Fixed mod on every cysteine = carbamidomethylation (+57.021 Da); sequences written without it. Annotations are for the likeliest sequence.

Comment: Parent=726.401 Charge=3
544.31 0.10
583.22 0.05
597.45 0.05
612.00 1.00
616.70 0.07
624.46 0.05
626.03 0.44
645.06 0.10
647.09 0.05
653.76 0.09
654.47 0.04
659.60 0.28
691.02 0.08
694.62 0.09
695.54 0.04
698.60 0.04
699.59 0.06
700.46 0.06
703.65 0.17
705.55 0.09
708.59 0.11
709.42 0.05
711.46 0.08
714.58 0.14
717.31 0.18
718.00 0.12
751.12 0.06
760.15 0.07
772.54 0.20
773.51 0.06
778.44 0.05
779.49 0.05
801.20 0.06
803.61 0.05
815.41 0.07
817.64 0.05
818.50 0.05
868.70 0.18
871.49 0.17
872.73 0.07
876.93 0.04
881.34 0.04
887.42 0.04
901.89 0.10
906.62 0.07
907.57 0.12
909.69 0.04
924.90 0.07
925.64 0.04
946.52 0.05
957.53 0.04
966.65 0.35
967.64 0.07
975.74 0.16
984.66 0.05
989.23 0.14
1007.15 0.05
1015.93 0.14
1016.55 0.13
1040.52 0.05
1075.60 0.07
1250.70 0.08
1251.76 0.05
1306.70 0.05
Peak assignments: 966.65 [b17^2 or b8]; 659.60 [y6]; 772.54 [y7]; 868.70 [y15^2]; 871.49 [y8]; 703.65 [b12^2]; 975.74 [y17^2]; 1015.93 [b18^2]; 645.06 [b11-H2O^2 or y17-H2O^3]; 544.31 [y5]; 694.62 [b12-H2O^2]; 653.76 [b11^2]; 760.15 [b13^2]; 773.51 [y7 isotope]; 984.66 [y9]; 817.64 [b14^2]; 1306.70 [b11]
Matches:
1) LNTIMDYDKVLVLDQGLVK | 99%
Modified residues: none; Molecular formula: C98H165N23O30S; Share of listed intensity explained: 34%; Cleavages seen: 8 of 18

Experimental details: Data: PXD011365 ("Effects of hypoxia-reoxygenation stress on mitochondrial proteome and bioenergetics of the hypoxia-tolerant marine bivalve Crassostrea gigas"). Sample organism: Magallana gigas. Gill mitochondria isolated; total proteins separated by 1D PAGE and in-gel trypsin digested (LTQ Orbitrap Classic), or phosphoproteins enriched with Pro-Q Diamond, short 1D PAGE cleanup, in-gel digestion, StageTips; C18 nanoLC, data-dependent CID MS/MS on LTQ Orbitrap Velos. Recorded for this sample: material: gill mitochondria; extract: phosphoprotein-enriched mitochondrial proteins. The peptides come from proteins digested with trypsin. MS2 resolution: low (0.5 m/z tolerance).